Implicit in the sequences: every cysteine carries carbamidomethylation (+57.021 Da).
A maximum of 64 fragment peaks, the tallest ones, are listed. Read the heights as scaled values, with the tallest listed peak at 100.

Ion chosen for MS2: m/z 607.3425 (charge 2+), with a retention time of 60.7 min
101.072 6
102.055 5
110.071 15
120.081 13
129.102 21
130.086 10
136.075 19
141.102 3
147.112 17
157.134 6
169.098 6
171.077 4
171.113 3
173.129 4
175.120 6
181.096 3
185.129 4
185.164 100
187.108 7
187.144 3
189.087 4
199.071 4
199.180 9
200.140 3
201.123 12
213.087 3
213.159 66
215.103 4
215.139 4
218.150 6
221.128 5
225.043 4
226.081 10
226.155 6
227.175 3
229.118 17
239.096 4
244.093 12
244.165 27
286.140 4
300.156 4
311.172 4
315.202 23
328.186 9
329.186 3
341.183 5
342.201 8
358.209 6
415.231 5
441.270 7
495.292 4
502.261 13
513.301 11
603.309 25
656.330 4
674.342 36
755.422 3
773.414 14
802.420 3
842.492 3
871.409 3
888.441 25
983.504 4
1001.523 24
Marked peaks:
| m/z | ion |
|---|---|
| 129.102 | y1-H2O |
| 130.086 | y1-NH3 |
| 147.112 | y1 |
| 171.077 | int TS-H2O |
| 171.113 | int VA |
| 185.164 | a2 |
| 187.108 | int DV-CO |
| 189.087 | int TS |
| 199.180 | int LL-CO |
| 201.123 | int LD-CO |
| 213.159 | b2 |
| 215.103 | int DV |
| 226.155 | y2-H2O |
| 227.175 | int LL |
| 229.118 | int LD |
| 244.165 | y2 |
| 286.140 | int DVA |
| 328.186 | int LDV |
| 341.183 | y3-NH3 |
| 342.201 | int LLD |
| 358.209 | y3 |
| 415.231 | y4 |
| 441.270 | b4 |
| 502.261 | y5 |
| 603.309 | y6 |
| 656.330 | y7-H2O |
| 674.342 | y7 |
| 773.414 | y8 |
| 871.409 | y9-NH3 |
| 888.441 | y9 |
| 1001.523 | y10 |
Ranking:
* VLLDVATSGNPK, probability 0.99
Mods: none; Calculated monoisotopic mass: 1212.6714 Da; Error: -0.8 ppm; Share of listed intensity explained: 70%; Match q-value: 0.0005; Observed mass: 1212.670 Da

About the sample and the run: Proteins were proteolysed with trypsin. Which instrument and fragmentation? Q Exactive and HCD.